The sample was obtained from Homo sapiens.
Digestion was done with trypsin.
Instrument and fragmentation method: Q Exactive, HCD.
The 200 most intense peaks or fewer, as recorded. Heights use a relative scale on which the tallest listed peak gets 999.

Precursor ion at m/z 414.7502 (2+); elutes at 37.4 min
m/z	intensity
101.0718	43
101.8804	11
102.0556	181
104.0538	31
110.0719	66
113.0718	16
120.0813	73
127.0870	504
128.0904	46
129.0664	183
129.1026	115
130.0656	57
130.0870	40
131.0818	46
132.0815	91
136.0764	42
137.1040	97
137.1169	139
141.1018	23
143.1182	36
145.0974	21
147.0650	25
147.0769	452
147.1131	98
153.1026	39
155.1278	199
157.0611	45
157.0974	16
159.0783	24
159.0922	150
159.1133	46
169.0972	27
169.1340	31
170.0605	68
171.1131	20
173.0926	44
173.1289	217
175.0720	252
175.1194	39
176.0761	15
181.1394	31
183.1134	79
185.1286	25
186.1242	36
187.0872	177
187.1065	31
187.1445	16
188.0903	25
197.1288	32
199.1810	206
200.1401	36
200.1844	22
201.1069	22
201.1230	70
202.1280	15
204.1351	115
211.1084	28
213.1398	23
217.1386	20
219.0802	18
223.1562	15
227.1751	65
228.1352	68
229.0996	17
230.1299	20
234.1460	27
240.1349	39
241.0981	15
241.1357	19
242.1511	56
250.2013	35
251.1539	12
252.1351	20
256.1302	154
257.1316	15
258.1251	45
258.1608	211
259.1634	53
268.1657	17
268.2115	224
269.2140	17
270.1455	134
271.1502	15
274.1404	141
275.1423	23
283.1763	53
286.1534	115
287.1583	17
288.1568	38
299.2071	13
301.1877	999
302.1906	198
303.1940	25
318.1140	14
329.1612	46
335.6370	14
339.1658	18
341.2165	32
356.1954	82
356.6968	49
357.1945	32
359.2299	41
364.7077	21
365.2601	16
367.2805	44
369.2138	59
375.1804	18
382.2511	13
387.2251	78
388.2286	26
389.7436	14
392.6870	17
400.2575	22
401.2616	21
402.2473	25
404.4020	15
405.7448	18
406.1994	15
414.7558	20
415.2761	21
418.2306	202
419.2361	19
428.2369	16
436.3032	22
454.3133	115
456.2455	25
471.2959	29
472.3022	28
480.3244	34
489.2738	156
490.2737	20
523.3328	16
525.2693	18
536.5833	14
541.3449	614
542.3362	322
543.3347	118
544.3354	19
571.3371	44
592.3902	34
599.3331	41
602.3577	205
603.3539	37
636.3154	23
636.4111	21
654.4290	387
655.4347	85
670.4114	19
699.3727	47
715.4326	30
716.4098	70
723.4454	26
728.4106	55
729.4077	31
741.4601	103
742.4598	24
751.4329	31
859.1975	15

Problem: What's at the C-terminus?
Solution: Lysine, written K.

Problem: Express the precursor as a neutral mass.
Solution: The expression (m/z − 1.00728) × 2 evaluates to 827.486 Da.

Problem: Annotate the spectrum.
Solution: 137.1169 (y1-H2O), 147.0769 (a2), 155.1278 (y1), 157.0611 (b2-H2O), 175.0720 (b2), 176.0761 (b2 13C), 250.2013 (y2-H2O), 256.1302 (int(SSV-H2O)), 257.1316 (int(SSV-H2O) 13C), 268.2115 (y2), 269.2140 (y2 13C), 270.1455 (b3-H2O), 271.1502 (b3-H2O 13C), 274.1404 (int(SSV)), 275.1423 (int(SSV) 13C), 288.1568 (b3), 367.2805 (y3), 387.2251 (int(ISSV)), 388.2286 (int(ISSV) 13C), 405.7448 (parent-H2O++), 436.3032 (y4-H2O), 454.3133 (y4), 523.3328 (y5-H2O), 541.3449 (y5), 654.4290 (y6), 655.4347 (y6 13C), 723.4454 (y7-H2O), 741.4601 (y7), 742.4598 (y7 13C)

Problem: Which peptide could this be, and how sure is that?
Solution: SSISSVLK(+8)
Certainty: 0.99

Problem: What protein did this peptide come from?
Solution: RNA-binding protein FXR1 (FXR1, P51114), residues 463 to 470; number of other genes with the same peptide: 1.

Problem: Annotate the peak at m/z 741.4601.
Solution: The ion y7 accounts for m/z 741.4601: the last 7 residues (SISSVLK), charge 1+.

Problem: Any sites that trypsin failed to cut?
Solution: None were missed.